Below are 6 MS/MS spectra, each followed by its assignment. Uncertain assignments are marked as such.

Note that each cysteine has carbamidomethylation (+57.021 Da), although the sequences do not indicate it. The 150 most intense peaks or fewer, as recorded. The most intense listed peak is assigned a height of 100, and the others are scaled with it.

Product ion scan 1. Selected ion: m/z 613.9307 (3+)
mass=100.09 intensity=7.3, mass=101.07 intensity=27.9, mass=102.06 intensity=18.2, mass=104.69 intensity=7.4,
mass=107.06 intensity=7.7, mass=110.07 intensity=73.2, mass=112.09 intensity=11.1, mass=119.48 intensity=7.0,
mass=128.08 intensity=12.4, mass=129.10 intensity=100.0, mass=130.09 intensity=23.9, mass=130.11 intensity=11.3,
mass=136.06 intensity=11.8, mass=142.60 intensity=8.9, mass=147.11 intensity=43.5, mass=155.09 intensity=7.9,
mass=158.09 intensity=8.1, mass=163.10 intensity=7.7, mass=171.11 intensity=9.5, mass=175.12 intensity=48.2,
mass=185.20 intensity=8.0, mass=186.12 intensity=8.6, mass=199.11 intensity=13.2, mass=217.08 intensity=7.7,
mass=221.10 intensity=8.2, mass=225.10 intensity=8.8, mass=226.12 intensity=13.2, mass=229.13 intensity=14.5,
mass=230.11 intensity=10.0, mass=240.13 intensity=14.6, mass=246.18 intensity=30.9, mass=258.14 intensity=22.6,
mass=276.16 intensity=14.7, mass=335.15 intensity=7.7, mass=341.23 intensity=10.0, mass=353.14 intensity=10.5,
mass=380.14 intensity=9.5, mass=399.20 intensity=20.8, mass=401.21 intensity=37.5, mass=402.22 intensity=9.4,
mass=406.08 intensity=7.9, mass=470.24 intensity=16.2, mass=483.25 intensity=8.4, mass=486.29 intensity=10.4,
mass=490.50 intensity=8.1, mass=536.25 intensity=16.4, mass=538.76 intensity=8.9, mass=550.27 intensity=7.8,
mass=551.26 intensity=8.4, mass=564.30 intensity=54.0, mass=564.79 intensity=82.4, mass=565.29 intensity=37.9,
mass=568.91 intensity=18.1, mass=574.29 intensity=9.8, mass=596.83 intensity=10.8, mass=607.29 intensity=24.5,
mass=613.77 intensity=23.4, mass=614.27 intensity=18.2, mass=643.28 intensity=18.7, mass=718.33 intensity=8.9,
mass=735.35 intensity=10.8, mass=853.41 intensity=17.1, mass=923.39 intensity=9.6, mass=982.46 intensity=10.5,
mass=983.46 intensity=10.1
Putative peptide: unassigned

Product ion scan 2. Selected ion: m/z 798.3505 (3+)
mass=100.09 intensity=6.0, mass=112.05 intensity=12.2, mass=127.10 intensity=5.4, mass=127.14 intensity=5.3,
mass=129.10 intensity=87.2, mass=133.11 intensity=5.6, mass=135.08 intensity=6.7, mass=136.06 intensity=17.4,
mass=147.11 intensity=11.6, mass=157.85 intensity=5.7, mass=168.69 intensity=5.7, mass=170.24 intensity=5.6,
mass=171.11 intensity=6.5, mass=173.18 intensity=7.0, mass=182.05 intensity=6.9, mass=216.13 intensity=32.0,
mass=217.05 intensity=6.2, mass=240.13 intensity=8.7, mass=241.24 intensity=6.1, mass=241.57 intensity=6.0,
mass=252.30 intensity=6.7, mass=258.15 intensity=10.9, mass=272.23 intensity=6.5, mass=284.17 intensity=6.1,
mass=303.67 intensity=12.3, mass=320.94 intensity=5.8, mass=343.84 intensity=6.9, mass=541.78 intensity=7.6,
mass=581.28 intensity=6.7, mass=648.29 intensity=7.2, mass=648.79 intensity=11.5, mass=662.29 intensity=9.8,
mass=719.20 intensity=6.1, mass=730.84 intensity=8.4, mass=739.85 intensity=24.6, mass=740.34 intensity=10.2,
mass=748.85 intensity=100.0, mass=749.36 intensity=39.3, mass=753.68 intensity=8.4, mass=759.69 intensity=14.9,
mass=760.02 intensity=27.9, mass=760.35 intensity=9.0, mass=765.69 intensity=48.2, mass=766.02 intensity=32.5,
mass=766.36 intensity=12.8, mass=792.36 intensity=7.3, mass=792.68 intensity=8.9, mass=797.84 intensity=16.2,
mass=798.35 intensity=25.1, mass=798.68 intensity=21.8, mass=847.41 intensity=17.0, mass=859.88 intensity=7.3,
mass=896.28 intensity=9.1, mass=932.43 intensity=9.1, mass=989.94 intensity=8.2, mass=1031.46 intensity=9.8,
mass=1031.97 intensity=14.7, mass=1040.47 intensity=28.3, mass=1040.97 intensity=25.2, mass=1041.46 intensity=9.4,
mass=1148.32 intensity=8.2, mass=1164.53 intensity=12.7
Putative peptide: no peptide assigned

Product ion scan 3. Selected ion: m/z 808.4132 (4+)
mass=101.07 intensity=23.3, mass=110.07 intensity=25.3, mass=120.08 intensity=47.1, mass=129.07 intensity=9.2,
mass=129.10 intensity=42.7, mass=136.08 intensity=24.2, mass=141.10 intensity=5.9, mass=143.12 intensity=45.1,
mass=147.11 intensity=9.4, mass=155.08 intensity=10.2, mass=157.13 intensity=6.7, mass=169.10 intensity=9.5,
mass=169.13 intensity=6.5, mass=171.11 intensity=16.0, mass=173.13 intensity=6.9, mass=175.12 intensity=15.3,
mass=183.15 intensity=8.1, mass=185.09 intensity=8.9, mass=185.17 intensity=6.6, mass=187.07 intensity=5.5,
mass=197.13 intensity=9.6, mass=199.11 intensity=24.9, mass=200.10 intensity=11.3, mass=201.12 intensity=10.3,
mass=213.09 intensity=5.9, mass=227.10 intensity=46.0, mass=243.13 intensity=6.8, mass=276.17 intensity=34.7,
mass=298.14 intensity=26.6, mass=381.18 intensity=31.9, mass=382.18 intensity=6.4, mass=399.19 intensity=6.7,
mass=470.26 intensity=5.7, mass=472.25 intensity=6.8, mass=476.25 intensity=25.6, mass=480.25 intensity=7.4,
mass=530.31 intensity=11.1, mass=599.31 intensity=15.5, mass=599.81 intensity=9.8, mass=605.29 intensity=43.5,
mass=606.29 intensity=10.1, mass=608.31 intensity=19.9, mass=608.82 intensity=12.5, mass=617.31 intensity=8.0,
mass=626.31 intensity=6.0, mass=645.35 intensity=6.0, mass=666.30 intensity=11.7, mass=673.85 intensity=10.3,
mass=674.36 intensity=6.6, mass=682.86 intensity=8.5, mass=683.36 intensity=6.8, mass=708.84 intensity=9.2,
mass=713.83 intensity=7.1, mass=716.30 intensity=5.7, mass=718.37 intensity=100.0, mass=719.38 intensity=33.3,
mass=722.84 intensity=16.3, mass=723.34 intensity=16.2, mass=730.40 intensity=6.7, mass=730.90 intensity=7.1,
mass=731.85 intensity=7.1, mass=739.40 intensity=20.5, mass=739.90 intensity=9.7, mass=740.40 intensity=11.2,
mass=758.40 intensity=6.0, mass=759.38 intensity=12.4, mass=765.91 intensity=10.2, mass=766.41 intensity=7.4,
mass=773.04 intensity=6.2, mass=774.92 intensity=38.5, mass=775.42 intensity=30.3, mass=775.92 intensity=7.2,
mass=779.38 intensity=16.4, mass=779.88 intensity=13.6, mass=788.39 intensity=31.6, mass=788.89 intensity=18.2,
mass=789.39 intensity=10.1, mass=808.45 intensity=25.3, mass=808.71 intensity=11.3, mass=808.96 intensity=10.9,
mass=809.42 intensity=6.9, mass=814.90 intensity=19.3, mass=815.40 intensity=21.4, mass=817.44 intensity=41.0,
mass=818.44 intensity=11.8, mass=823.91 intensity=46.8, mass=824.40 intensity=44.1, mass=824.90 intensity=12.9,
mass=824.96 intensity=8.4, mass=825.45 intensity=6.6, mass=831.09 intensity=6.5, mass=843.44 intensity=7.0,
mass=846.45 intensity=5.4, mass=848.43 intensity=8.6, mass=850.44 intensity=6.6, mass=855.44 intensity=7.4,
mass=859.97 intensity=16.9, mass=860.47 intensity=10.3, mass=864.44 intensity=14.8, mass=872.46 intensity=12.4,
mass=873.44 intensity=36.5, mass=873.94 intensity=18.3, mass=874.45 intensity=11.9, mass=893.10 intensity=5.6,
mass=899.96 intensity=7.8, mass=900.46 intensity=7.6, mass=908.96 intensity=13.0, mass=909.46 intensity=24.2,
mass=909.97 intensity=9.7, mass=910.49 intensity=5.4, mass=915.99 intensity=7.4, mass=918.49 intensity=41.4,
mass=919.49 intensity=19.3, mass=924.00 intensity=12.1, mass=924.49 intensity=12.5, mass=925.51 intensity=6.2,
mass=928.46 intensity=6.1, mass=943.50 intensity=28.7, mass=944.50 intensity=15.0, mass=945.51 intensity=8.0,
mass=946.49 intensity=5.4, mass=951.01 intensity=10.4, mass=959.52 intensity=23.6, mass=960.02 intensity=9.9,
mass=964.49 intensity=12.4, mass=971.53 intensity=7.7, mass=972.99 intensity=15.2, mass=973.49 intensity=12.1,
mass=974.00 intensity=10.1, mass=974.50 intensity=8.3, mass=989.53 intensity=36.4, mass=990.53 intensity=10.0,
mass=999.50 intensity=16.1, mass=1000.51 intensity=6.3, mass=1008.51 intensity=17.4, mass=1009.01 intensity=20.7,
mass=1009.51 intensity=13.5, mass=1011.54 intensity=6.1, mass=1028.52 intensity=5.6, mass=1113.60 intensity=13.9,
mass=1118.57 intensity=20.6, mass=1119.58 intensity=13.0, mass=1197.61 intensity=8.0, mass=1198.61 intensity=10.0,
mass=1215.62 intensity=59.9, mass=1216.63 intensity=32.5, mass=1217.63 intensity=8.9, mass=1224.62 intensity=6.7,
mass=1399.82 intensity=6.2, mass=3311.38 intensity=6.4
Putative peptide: ELAGLHHS(ph)LSHSLLAVAQAPEATVLEAETR
Probability: 45%
Alternative assignments: ELAGLHHSLS(ph)HSLLAVAQAPEATVLEAETR [35%]; ELAGLHHSLSHS(ph)LLAVAQAPEATVLEAETR [15%]
What each peak is (best match):
y6+ 718.37
y11+ 1215.62
b15++ 823.91
internal PE 227.10
internal GL-CO 143.12
b15++ iso1 824.40
y5+ 605.29
y8+ 918.49
y7+ 817.44
b15-H3PO4++ 774.92
b16++ 873.44
y9+ 989.53
y2+ 276.17
y6+ iso1 719.38
y11+ iso1 1216.63
b14++ 788.39
b15-H3PO4++ iso1 775.42
internal APE 298.14
y4+ 476.25
imm H 110.07
internal PE-CO 199.11
b17++ iso1 909.46
b19-H3PO4++ 959.52
imm Q 101.07
b15-H2O++ iso1 815.40
b19++ iso1 1009.01
y10+ 1118.57
b14-H3PO4++ 739.40
y11++ 608.31
b15-H2O++ 814.90
y8+ iso1 919.49
b16++ iso1 873.94
b14++ iso1 788.89
b19++ 1008.51
b17-H3PO4++ 859.97
b14-H2O++ 779.38
b13-H2O++ 722.84
b13-H2O++ iso1 723.34
b19-H2O++ 999.50
internal GL 171.11
y11-H2O++ 599.31
y1+ 175.12
b18++ 972.99
b16-H2O++ 864.44
b14-H2O++ iso1 779.88
b19++ iso2 1009.51
b17++ 908.96
y10+ iso1 1119.58
b15++ iso2 824.90
y11++ iso1 608.82
b18-H3PO4++ iso1 924.49
b18-H3PO4++ 924.00
b18++ iso1 973.49
b16++ iso2 874.45
y7+ iso1 818.44
b12-H2O++ 666.30
internal AQ 200.10
b14-H3PO4++ iso2 740.40
internal LS 201.12
b17-H3PO4++ iso1 860.47
b18++ iso2 974.00
b14++ iso2 789.39
y5+ iso1 606.29
y11-NH3+ 1198.61
y9+ iso1 990.53
b19-H3PO4++ iso1 960.02
y11-H2O++ iso1 599.81
b14-H3PO4++ iso1 739.90
b17++ iso2 909.97
internal AP 169.10
internal AG 129.07
y11+ iso2 1217.63
b13-H3PO4++ 682.86
b18++ iso3 974.50
y11-H2O+ 1197.61
b17-H2O++ 899.96
b17-H2O++ iso1 900.46
b15-H3PO4++ iso2 775.92
b13++ 731.85
internal LS-CO 173.13
b13-H3PO4++ iso1 683.36
b2+ 243.13
internal PEAT 399.19
a7+ 730.40
b12-H3PO4++ 626.31
b7+ 758.40
internal AP-CO 141.10
b17++ iso3 910.49

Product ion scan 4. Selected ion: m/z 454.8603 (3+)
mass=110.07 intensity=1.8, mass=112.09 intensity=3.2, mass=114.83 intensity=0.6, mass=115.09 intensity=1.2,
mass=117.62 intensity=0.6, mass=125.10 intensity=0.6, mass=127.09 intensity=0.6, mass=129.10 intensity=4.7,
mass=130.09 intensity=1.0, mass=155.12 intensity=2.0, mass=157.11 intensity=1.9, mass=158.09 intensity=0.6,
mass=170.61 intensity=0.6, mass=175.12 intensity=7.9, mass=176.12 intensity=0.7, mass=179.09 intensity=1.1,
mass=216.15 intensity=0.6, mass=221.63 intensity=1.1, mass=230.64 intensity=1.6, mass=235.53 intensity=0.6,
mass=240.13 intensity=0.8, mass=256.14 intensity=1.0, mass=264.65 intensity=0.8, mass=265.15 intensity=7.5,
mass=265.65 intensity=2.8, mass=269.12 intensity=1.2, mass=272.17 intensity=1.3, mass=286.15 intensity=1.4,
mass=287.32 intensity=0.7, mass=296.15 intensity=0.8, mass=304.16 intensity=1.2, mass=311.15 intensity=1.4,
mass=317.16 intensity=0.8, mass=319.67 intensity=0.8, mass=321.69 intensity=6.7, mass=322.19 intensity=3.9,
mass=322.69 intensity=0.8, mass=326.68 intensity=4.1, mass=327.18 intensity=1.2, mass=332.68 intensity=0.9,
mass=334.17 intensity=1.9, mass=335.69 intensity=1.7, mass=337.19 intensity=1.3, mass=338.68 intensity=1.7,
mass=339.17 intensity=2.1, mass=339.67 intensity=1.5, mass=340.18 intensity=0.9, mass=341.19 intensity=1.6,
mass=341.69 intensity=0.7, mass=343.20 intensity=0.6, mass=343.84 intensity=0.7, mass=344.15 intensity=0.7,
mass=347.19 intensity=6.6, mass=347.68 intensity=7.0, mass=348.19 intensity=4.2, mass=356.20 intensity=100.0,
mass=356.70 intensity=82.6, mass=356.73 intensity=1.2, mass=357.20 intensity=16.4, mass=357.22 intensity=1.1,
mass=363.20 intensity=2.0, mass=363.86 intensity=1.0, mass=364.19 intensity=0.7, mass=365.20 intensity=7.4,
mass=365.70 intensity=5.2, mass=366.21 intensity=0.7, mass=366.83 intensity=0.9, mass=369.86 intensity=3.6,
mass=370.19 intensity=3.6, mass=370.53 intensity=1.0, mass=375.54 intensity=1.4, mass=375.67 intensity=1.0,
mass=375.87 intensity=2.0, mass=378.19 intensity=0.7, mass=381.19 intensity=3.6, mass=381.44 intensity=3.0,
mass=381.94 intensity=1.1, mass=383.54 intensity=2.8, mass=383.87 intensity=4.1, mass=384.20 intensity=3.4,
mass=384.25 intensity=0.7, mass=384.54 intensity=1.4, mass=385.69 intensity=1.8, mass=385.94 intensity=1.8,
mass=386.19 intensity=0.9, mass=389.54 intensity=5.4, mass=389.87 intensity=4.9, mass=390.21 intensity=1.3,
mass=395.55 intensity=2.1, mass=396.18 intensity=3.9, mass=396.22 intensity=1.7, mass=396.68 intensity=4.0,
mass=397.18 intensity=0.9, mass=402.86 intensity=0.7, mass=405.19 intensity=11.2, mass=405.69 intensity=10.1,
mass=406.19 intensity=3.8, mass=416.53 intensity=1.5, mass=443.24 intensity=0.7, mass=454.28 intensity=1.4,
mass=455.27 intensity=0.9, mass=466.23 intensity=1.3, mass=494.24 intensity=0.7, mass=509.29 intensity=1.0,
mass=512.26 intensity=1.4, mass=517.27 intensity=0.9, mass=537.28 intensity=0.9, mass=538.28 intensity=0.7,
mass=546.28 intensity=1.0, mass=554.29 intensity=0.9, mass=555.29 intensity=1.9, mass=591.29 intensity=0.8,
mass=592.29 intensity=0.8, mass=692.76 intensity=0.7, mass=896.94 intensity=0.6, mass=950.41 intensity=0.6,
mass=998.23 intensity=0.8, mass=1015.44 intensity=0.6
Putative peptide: no confident match

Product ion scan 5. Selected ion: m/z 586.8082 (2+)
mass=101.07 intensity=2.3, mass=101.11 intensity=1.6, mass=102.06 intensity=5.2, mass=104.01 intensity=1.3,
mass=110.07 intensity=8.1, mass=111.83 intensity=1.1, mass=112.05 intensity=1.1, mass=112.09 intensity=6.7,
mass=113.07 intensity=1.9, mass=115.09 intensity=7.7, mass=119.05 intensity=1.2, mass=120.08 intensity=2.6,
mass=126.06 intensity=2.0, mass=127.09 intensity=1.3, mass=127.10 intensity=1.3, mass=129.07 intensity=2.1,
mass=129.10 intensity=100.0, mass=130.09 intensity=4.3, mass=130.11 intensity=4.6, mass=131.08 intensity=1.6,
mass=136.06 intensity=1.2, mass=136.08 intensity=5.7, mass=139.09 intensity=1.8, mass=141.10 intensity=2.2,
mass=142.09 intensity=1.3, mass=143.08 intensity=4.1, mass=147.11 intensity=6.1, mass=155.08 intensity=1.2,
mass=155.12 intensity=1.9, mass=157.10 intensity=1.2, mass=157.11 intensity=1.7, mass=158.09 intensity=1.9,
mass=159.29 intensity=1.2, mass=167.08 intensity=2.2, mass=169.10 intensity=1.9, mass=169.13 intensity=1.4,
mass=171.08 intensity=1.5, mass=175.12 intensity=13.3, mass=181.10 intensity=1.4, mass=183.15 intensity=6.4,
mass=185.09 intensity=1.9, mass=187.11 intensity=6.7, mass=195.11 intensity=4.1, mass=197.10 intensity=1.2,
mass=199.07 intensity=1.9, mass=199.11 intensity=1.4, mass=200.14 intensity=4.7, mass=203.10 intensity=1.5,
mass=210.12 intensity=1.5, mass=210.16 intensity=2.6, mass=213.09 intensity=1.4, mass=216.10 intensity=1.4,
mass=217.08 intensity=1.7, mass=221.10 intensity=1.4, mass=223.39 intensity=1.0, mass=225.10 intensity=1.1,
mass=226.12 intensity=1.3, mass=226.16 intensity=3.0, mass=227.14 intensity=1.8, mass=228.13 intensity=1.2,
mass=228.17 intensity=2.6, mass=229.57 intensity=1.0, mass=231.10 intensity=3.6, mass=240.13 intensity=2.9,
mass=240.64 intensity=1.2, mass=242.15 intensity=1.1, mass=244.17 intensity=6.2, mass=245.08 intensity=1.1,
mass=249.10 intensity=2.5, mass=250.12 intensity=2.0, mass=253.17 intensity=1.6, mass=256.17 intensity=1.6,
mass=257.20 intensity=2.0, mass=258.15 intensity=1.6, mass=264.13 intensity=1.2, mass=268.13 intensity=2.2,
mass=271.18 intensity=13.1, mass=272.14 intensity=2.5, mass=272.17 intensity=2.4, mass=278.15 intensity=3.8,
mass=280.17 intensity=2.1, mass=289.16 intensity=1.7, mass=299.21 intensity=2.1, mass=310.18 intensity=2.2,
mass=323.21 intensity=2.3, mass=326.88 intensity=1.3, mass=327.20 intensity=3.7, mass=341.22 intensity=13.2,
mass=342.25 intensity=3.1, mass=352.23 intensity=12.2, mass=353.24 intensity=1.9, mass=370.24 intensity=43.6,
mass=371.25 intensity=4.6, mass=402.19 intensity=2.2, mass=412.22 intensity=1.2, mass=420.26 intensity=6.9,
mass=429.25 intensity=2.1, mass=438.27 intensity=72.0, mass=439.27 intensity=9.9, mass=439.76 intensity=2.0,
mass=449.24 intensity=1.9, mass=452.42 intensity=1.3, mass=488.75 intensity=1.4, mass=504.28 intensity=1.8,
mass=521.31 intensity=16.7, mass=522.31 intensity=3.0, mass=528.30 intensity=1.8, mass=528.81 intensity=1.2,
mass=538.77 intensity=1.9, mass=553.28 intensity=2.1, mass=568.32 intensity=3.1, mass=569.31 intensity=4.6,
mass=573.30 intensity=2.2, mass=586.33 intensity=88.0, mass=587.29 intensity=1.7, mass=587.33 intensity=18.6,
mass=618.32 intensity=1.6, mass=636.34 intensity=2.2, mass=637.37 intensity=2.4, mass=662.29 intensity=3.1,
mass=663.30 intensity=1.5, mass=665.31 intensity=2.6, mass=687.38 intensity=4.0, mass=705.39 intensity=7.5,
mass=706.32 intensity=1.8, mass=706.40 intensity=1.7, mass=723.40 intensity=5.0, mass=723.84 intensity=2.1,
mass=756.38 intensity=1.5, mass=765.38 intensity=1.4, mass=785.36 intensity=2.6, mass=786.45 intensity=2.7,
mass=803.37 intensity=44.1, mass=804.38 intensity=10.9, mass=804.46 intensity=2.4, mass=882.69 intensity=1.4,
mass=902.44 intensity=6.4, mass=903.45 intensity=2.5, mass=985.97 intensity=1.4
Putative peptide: AAKVPST(ph)PPPK
Probability: 95%
Alternative assignments: AAKVPS(ph)TPPPK [5%]
Calculated monoisotopic mass: 1171.6002 Da | Share of listed intensity explained: 58%
What each peak is (best match):
y1-H2O+ 129.10
y4+ 438.27
y7+ 803.37
b4+ 370.24
y5-H3PO4+ 521.31
y3+ 341.22
b3+ 271.18
b4-H2O+ 352.23
y7+ iso1 804.38
y4+ iso1 439.27
a2+ 115.09
y7-H3PO4+ 705.39
y4-H2O+ 420.26
y8+ 902.44
y2+ 244.17
y1+ 147.11
internal AK 200.14
y1-H2O+ iso1 130.11
b4+ iso1 371.25
y1-NH3+ 130.09
b2+ 143.08
internal PP 195.11
a4+ 342.25
y2-H2O+ 226.16
y5-H3PO4+ iso1 522.31
internal KV 228.17
y7-H2O+ 785.36
y8+ iso1 903.45
b7-H3PO4+ 637.37
y8-H3PO4+ 804.46
y3-H2O+ 323.21
internal PS-H2O 167.08
y7++ 402.19
internal AKV 299.21
b4-H2O+ iso1 353.24
internal PS 185.09
y2-NH3+ 227.14
y6+ 706.32
y7-H3PO4+ iso1 706.40
imm K 101.11
b3-H2O+ 253.17
internal PS-CO 157.10

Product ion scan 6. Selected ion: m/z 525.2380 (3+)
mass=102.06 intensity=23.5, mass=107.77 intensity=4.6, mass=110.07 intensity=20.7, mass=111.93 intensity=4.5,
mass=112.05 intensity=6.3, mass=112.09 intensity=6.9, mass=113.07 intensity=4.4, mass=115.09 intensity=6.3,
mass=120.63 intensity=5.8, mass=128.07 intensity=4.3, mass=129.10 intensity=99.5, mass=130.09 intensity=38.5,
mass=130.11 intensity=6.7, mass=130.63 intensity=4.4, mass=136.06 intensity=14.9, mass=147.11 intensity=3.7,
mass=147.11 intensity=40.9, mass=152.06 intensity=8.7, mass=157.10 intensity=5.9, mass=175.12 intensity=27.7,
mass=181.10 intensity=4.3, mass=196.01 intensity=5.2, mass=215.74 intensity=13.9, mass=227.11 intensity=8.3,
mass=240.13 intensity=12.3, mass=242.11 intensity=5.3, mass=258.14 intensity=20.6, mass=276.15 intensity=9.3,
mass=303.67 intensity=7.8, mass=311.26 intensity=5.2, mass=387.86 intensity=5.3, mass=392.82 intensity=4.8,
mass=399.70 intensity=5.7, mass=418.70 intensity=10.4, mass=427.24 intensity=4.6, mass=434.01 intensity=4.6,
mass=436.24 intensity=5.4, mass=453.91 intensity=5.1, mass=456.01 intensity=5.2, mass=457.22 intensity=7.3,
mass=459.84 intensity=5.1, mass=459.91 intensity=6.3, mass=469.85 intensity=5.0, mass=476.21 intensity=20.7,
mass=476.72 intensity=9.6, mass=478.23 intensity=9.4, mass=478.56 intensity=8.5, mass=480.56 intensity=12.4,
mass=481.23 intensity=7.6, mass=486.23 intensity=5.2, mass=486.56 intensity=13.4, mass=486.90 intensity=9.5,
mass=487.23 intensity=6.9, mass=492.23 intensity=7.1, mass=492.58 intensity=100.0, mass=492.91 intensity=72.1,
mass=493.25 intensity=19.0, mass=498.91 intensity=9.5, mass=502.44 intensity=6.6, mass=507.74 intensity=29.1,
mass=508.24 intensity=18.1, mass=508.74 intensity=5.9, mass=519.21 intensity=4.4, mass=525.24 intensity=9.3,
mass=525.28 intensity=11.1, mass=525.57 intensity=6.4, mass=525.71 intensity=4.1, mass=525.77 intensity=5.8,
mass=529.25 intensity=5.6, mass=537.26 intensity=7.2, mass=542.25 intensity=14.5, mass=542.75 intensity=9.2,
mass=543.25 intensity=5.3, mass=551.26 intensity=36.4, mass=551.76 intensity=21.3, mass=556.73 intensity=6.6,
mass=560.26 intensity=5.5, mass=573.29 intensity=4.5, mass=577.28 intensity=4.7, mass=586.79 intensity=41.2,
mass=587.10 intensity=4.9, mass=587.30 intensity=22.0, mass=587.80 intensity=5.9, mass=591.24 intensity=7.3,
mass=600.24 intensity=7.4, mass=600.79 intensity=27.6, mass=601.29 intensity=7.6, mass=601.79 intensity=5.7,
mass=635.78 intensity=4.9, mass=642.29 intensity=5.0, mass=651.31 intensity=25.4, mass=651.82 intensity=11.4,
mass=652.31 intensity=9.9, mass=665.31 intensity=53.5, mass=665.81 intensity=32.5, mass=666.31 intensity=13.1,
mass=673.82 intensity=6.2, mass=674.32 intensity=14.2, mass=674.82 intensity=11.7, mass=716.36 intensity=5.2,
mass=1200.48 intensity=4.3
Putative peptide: SRSGS(ph)QGRTDSVEK
Probability: 60%
Alternative assignments: SRS(ph)GSQGRTDSVEK [20%]; S(ph)RSGSQGRTDSVEK [15%]
What each peak is (best match):
p-H3PO4+++ 492.58
y1-H2O+ 129.10
p-H3PO4+++ iso1 492.91
b13-H3PO4++ 665.31
y1+ 147.11
y1-NH3+ 130.09
b11-H3PO4++ 551.26
b13-H3PO4++ iso1 665.81
b10-H3PO4++ 507.74
b12-H3PO4++ 600.79
imm E 102.06
b11-H3PO4++ iso1 551.76
y2-H2O+ 258.14
p-H3PO4+++ iso2 493.25
b10-H3PO4++ iso1 508.24
b13-H3PO4++ iso2 666.31
y2+ 276.15
p+++ 525.24
b2-NH3+ 227.11
b12-H3PO4++ iso1 601.29
b11++ 600.24
b5-H3PO4+ 457.22
b11-H2O++ 591.24
imm R-NH3 112.09
y1-H2O+ iso1 130.11
b10++ 556.73
p+++ iso1 525.57
b10-H3PO4++ iso2 508.74
b8-H3PO4++ 399.70
b12-H3PO4++ iso2 601.79
y5-NH3+ 560.26
b7-H3PO4+ 642.29
y5+ 577.28
y11-H3PO4++ 573.29

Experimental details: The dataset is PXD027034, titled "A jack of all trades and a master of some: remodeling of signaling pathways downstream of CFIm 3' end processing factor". Sample source (organism): Homo sapiens. MS instrument: Q Exactive HF.